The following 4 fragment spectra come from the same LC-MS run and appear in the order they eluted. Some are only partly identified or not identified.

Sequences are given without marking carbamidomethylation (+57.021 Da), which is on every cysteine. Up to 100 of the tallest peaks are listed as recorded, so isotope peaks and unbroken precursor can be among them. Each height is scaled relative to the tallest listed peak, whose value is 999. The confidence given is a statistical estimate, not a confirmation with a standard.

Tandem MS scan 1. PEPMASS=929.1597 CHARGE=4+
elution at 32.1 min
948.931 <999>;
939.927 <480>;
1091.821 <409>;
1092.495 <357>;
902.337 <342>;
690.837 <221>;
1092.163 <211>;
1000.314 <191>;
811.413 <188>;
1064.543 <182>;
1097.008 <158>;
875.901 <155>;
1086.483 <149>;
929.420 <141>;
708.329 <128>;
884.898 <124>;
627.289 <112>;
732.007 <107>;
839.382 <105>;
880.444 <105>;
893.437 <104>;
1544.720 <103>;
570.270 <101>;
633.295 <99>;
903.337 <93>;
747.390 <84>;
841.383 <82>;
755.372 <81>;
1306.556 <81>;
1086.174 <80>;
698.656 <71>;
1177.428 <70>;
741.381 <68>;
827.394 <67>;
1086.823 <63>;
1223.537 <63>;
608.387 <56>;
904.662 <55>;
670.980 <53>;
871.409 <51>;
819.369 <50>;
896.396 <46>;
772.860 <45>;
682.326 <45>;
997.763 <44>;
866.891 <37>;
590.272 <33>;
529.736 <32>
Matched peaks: {"590.272": "b17+++", "608.387": "b6", "772.860": "b15++", "841.383": "b16++", "875.901": "b17-H2O++", "884.898": "b17++", "904.662": "p-H3PO4++++", "939.927": "b18-H2O++", "948.931": "b18++", "1064.543": "b10", "1097.008": "b21++", "1306.556": "y11", "1544.720": "b15"}
Top candidate: RLLGPAPEDDGGHNDHSQPQASQDQDSHTLS[Phospho]PQV
How sure: 0.40
Not ruled out: RLLGPAPEDDGGHNDHSQPQASQDQDS[Phospho]HTLSPQV, 0.10; RLLGPAPEDDGGHNDHSQPQASQDQDSHT[Phospho]LSPQV, 0.05

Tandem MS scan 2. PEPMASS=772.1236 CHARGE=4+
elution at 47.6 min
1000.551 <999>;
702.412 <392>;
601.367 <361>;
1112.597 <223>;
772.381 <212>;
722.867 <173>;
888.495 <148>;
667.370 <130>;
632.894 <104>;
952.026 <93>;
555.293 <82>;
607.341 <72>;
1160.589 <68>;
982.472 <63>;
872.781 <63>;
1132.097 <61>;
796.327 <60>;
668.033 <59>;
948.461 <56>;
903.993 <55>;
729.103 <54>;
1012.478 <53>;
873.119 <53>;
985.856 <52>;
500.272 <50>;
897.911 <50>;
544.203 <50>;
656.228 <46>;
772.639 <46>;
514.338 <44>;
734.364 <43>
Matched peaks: {"500.272": "y9-H2O++", "514.338": "y5", "601.367": "y6", "667.370": "y18+++", "702.412": "y7", "888.495": "y8", "952.026": "y17++", "1000.551": "y18++"}
Top candidate: SSPTS[Phospho]PTSCTPPPRPPVLEEWTSAAKPK
How sure: 0.20
Not ruled out: SS[Phospho]PTSPTSCTPPPRPPVLEEWTSAAKPK, 0.20; SSPTSPTSCT[Phospho]PPPRPPVLEEWTSAAKPK, 0.05

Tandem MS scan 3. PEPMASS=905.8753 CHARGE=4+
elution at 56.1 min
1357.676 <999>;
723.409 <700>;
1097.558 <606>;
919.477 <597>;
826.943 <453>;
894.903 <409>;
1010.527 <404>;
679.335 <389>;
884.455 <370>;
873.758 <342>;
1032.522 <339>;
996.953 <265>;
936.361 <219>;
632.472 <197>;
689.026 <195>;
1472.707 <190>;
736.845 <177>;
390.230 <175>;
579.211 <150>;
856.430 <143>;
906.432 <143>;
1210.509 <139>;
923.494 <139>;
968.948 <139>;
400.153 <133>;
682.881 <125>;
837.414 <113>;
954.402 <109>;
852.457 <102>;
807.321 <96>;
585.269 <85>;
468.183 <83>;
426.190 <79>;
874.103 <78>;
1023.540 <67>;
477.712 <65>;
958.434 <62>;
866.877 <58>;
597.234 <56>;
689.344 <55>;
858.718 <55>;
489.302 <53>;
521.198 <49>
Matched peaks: {"390.230": "y4", "400.153": "b5", "489.302": "y5", "585.269": "internal PMEVQ", "597.234": "b7-H3PO4", "679.335": "y13++", "723.409": "y7", "736.845": "y14++", "852.457": "y8", "894.903": "y18++", "923.494": "y9", "996.953": "y20++", "1010.527": "y10", "1097.558": "y11", "1357.676": "y13", "1472.707": "y14"}
Top candidate: [Gln->pyro-Glu]-QGSGSS[Phospho]QPMEVQEGYGFGSGDDPYSSAEPHVSGVK
How sure: 0.45
Not ruled out: [Gln->pyro-Glu]-QGSGSSQPMEVQEGY[Phospho]GFGSGDDPYSSAEPHVSGVK, 0.20; [Gln->pyro-Glu]-QGSGS[Phospho]SQPMEVQEGYGFGSGDDPYSSAEPHVSGVK, 0.15; [Gln->pyro-Glu]-QGS[Phospho]GSSQPMEVQEGYGFGSGDDPYSSAEPHVSGVK, 0.10

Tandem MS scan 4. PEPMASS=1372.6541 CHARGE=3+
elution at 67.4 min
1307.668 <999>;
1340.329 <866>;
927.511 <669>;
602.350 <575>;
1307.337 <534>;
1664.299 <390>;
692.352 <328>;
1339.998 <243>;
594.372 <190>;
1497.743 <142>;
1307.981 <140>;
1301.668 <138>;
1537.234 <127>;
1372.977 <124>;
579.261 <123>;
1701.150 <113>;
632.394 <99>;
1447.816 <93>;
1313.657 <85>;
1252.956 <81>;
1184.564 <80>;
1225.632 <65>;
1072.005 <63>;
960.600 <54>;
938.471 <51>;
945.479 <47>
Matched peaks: {"579.261": "b5", "594.372": "b6-H3PO4", "602.350": "y6", "692.352": "b6", "927.511": "y9", "945.479": "b9", "960.600": "b10-H3PO4", "1313.657": "b13-H3PO4", "1339.998": "p-H3PO4+++", "1340.329": "p-H3PO4+++ iso1", "1537.234": "y28-H3PO4++", "1664.299": "y30++"}
Top candidate: RAS[Phospho]AILPGVLGS[Phospho]ETLSNEVFQESEEEKQPEVPSSLAK
How sure: 0.20
Not ruled out: RAS[Phospho]AILPGVLGSETLSNEVFQES[Phospho]EEEKQPEVPSSLAK, 0.20; RAS[Phospho]AILPGVLGSETLS[Phospho]NEVFQESEEEKQPEVPSSLAK, 0.10; RAS[Phospho]AILPGVLGSET[Phospho]LSNEVFQESEEEKQPEVPSSLAK, 0.05

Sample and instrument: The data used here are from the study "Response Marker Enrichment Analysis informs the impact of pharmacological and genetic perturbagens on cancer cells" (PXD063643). Species sampled: Homo sapiens. This study builds and validates an enrichment method, Response Marker Enrichment Analysis, for inferring the effects of drugs on cancer cells from proteomics data. In this phosphoproteomics set, three acute myeloid leukaemia cell lines (P31/FUJ, MV4-11, HL-60) were treated with cytarabine for 2, 6 or 24 hours or left as controls, in triplicate, to build compound activity marker signatures. Sample conditions: strain: HL-60; material: acute myeloid leukaemia cell line cells; health: acute myeloid leukaemia; treatment: cytarabine; dose: 2 µM; time: 6 h; extract: phosphopeptide enrichment (TiO2). Digestion protease: trypsin. Instrument: Q Exactive.